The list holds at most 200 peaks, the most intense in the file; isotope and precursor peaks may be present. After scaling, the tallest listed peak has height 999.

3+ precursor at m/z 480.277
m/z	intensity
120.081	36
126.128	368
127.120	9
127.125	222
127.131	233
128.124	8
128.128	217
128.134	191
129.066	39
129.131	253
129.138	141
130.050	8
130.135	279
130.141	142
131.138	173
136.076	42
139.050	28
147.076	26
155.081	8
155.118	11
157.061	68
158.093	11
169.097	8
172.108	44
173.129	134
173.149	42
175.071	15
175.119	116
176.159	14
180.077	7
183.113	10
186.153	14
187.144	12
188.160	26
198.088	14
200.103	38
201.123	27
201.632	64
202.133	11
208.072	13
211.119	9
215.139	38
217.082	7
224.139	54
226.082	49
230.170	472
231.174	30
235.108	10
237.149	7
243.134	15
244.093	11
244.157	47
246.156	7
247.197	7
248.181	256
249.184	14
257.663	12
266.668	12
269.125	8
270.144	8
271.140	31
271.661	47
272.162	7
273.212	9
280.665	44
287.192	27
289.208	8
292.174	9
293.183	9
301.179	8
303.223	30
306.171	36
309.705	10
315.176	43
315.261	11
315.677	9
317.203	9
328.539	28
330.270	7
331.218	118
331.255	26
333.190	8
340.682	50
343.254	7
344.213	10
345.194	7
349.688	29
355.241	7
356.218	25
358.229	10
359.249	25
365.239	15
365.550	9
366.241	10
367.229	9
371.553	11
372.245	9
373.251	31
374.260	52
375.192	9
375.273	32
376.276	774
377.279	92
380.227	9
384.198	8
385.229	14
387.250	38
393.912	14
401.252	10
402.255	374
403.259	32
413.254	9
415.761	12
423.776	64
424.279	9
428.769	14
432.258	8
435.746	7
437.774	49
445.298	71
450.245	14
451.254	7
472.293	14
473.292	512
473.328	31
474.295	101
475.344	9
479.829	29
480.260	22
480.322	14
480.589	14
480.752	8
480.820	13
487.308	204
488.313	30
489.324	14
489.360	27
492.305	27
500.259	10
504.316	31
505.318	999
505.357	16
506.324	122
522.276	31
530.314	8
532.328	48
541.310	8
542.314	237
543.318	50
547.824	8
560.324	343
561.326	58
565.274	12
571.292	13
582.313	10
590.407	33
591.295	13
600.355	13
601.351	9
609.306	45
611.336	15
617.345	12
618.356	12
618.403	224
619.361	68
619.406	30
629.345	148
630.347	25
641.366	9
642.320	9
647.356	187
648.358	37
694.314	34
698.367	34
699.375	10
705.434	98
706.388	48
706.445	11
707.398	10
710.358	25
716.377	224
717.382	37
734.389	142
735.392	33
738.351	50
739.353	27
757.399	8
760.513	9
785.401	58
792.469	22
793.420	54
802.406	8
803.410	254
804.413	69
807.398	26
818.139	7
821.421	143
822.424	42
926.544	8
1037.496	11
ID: [TMT6plex]-TAASSSSLEK[TMT6plex]
Probability correct: 0.99
Lower-ranked matches: -
Modified residues: a TMT 6/10/11-plex tag on the N-terminus and a TMT 6/10/11-plex tag on K10
Elemental formula: C55[13C]8H109N13[15N]2O22
Share of listed intensity explained: 76%
Bond coverage: 9 of 9
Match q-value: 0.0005
Observed mass: 1437.809 Da
Specificity: one end was not made by the enzyme
Residues the ladder does not order: none
Assigned peaks: 126.128 = tag reporter, 127.120 = tag reporter, 127.125 = tag reporter, 127.131 = tag reporter, 128.124 = tag reporter, 128.128 = tag reporter, 128.134 = tag reporter, 129.131 = tag reporter, 129.138 = tag reporter, 130.135 = tag reporter, 130.141 = tag reporter, 131.138 = tag reporter, 147.076 = internal-SS-CO, 157.061 = internal-SS-H2O, 173.129 = internal-SL-CO, 175.071 = internal-SS, 183.113 = internal-SL-H2O, 201.123 = internal-SL, 215.139 = internal-LE-CO, 230.170 = cleaved tag, 231.174 = cleaved tag M+1, 243.134 = internal-LE, 244.157 = y2-H2O++, 303.223 = a1, 309.705 = y3++, 331.218 = b1, 344.213 = y4-H2O++, 359.249 = y1-NH3, 374.260 = a2, 376.276 = y1, 377.279 = y1 M+1, 402.255 = b2, 403.259 = b2 M+1, 445.298 = a3, 473.292 = b3, 474.295 = b3 M+1, 487.308 = y2-H2O, 488.313 = y2-H2O M+1, 505.318 = y2, 506.324 = y2 M+1, 532.328 = a4, 542.314 = b4-H2O, 543.318 = b4-H2O M+1, 560.324 = b4, 561.326 = b4 M+1, 618.403 = y3, 619.361 = a5, 619.406 = y3 M+1, 629.345 = b5-H2O, 630.347 = b5-H2O M+1, 647.356 = b5, 648.358 = b5 M+1, 705.434 = y4, 716.377 = b6-H2O, 717.382 = b6-H2O M+1, 734.389 = b6, 735.392 = b6 M+1, 792.469 = y5, 793.420 = a7, 803.410 = b7-H2O, 804.413 = b7-H2O M+1, 821.421 = b7, 822.424 = b7 M+1

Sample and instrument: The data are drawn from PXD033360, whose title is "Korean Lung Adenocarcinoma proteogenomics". The sample was prepared from Homo sapiens. Recorded for this sample: material: lung tissue; clinical group: never-smoker lung adenocarcinoma without EGFR or ALK alteration; extract: tryptic peptides, high-pH reversed-phase fraction, global proteome; fraction: 13. Proteolysis: trypsin. Setup: Q Exactive, HCD.